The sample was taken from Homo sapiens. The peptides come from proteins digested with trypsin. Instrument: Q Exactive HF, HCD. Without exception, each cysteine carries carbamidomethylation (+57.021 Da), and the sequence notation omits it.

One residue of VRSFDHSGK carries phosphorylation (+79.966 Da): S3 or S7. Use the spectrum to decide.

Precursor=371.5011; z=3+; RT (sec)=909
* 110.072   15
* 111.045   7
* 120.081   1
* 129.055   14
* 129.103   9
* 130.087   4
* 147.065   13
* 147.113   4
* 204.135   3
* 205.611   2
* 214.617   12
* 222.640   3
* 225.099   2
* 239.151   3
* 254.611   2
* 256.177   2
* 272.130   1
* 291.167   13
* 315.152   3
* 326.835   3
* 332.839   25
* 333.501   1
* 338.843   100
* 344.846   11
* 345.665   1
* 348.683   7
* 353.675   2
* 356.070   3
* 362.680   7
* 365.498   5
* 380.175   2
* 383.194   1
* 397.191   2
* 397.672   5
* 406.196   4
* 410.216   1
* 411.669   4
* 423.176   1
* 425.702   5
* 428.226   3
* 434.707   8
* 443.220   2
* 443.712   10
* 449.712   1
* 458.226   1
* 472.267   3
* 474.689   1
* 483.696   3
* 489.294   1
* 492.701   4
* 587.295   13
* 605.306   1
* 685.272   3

It is on S3, making the peptide VRS[+79.9663]FDHSGK. The observation of y4++ at 214.617, y3 at 291.167 and b6++ at 411.669 is consistent with S3 and inconsistent with S7.

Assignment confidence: almost certain, 99%
Identified fragments:
y1: 147.113
y2: 204.135
y3: 291.167
y4: 428.226
y4++: 214.617
y5++: 272.130
y6++: 345.665
b2: 256.177
b3: 423.176
b5: 685.272
b6++: 411.669
b8++: 483.696
y1-H2O: 129.103
y1-NH3: 130.087
y4-H2O: 410.216
y4-H2O++: 205.611
y7-H3PO4++: 380.175
y8-H3PO4++: 458.226
b2-NH3: 239.151
b4-H3PO4: 472.267
b5-H3PO4: 587.295
b6-H3PO4++: 362.680
b7-H3PO4++: 406.196
b8-H3PO4++: 434.707
b8-H2O++: 474.689
precursor-H3PO4+++: 338.843
precursor-H2O+++: 365.498
internal-HS: 225.099
Imm-H: 110.072
Imm-F: 120.081